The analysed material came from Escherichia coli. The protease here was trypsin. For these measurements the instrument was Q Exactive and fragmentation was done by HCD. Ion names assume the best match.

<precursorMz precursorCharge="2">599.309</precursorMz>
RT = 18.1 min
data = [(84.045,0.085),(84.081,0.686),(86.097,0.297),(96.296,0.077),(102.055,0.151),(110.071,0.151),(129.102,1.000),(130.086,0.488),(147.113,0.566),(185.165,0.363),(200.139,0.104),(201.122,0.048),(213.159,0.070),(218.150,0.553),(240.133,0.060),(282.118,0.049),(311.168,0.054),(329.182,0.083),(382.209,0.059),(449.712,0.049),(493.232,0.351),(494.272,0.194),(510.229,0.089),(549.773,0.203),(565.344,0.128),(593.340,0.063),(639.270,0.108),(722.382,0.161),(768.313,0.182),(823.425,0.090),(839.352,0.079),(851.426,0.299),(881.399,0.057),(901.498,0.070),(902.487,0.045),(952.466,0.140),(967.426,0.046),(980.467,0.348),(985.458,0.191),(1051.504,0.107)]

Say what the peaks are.
147.11 y1 +K; 218.15 y2 +A; 449.71 y7++; 985.46 y8 +S; 493.23 y8++; 549.77 y9++ +I; 213.16 b2 +VI; 494.27 b4 +SH(cam); 593.34 b5 +V; 722.38 b6 +E; 851.43 b7 +E; 980.47 b8 +E; 1051.50 b9 +A; 129.10 y1-H2O; 130.09 y1-NH3; 200.14 y2-H2O; 201.12 y2-NH3; 329.18 y3-H2O; 881.40 y7-NH3; 185.17 a2; 565.34 a5; 823.43 a7; 952.47 a8; 282.12 int(SH(cam)); 510.23 int(SH(cam)VE); 84.05 imm. E-H2O; 84.08 imm. K-NH3; 86.10 imm. L/I; 102.06 imm. E; 110.07 imm. H

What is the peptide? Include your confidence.
VISH(cam)VEEEAK (90%)

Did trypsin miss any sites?
Count: 0.

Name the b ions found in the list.
b2, b4, b5, b6, b7, b8 and b9.

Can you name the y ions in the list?
y1, y2, y7, y8 and y9.